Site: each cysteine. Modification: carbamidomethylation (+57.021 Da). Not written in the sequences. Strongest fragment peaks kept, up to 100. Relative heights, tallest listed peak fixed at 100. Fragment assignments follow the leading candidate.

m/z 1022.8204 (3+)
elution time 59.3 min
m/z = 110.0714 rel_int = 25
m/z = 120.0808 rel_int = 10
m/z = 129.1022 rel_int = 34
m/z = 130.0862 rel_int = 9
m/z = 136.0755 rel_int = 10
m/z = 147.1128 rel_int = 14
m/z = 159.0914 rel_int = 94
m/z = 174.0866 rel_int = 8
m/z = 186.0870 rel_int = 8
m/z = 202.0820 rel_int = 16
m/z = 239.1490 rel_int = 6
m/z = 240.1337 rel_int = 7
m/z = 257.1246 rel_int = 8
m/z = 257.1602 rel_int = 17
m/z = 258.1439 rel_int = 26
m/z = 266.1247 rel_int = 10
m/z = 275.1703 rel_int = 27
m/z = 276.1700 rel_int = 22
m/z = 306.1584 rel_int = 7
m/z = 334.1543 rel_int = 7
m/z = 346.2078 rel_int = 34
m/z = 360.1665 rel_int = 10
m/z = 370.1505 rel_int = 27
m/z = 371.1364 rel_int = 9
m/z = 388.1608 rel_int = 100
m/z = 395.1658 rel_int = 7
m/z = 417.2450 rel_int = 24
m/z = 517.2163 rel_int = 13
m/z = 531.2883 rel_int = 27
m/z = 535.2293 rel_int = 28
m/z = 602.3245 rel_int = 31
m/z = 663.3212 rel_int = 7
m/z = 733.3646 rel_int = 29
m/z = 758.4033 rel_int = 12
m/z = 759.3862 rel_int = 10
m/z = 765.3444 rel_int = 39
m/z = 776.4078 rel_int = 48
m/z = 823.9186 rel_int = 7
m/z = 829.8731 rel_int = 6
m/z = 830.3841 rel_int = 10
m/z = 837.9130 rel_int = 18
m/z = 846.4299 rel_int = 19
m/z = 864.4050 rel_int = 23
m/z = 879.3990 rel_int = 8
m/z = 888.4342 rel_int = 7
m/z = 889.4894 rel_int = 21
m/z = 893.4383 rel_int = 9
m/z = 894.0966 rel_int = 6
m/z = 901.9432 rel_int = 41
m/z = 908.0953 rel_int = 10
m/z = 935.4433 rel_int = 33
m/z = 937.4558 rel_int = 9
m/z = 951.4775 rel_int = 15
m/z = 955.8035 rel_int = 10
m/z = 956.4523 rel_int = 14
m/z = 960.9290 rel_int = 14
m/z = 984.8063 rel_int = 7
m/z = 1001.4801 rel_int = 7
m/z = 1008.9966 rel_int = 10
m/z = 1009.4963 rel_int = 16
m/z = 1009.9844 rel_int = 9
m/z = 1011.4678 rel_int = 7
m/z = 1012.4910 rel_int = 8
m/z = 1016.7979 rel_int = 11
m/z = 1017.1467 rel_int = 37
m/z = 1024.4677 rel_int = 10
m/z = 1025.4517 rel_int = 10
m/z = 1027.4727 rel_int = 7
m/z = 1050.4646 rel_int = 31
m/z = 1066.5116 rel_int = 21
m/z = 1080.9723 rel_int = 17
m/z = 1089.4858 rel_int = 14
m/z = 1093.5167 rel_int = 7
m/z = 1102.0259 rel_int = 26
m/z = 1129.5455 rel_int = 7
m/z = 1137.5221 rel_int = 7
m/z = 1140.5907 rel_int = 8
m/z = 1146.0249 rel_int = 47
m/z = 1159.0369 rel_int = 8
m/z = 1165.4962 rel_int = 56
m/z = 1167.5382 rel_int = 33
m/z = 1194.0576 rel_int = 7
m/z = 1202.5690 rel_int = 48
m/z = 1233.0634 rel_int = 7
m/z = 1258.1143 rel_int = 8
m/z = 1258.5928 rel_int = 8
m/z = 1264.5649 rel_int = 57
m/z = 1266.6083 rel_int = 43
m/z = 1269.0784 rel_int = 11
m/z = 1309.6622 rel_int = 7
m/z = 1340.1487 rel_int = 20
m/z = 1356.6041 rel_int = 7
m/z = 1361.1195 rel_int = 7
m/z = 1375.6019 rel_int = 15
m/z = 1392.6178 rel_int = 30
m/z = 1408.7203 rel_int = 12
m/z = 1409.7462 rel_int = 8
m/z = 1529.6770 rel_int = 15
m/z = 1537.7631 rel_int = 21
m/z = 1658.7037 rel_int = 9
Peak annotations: 147.1128 (y1+), 275.1703 (y2+), 346.2078 (y3+), 417.2450 (y4+), 531.2883 (y5+), 602.3245 (y6+), 733.3646 (y7+), 864.4050 (y8+), 935.4433 (y9+), 1050.4646 (y10+), 1165.4962 (y11+), 1264.5649 (y12+), 1392.6178 (y13+), 1529.6770 (y14+), 765.3444 (y14++), 829.8731 (y15++), 879.3990 (y16++), 960.9290 (y17++), 1025.4517 (y18++), 1089.4858 (y19++), 1146.0249 (y20++), 1202.5690 (y21++), 1266.6083 (y22++), 1340.1487 (y23++), 984.8063 (y25+++), 202.0820 (b2+), 388.1608 (b3+), 535.2293 (b4+), 663.3212 (b5+), 776.4078 (b6+), 889.4894 (b7+), 1309.6622 (b10+), 1408.7203 (b11+), 1537.7631 (b12+), 837.9130 (b13++), 901.9432 (b14++), 951.4775 (b15++), 1008.9966 (b16++), 1066.5116 (b17++), 1102.0259 (b18++), 1167.5382 (b19++), 1233.0634 (b20++), 1361.1195 (b23++), 129.1022 (y1-H2O+), 130.0862 (y1-NH3+), 257.1602 (y2-H2O+), 258.1439 (y2-NH3+), 1375.6019 (y13-NH3+), 1080.9723 (y19-NH3++), 1137.5221 (y20-NH3++), 1194.0576 (y21-NH3++), 370.1505 (b3-H2O+), 371.1364 (b3-NH3+), 517.2163 (b4-H2O+), 758.4033 (b6-H2O+), 759.3862 (b6-NH3+), 893.4383 (b14-NH3++), 1093.5167 (b18-NH3++), 1159.0369 (b19-NH3++), 174.0866 (a2+), 360.1665 (a3+), 1017.1467 (p-NH3+++), 186.0870 (int. AN), 257.1246 (int. ANA), 266.1247 (int. HQ), 276.1700 (int. FK), 306.1584 (int. WF-CO), 334.1543 (int. WF), 395.1658 (int. EHQ), 110.0714 (H immonium), 120.0808 (F immonium), 136.0755 (Y immonium), 159.0914 (W immonium), 1009.4963 (b16++ M+1)
Peptide candidates: {"NSWFKILQEYVEHQVDDAMMANAAQK": "secure"}
Formula: C135H204N36O42S2
Monoisotopic mass: 3065.4375 Da
Share of listed intensity explained: 88%
Bonds covered: 25 of 25
Stretches of unproven order: none

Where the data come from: Sample: Homo sapiens. The sample was digested using trypsin. The fragmentation method was HCD.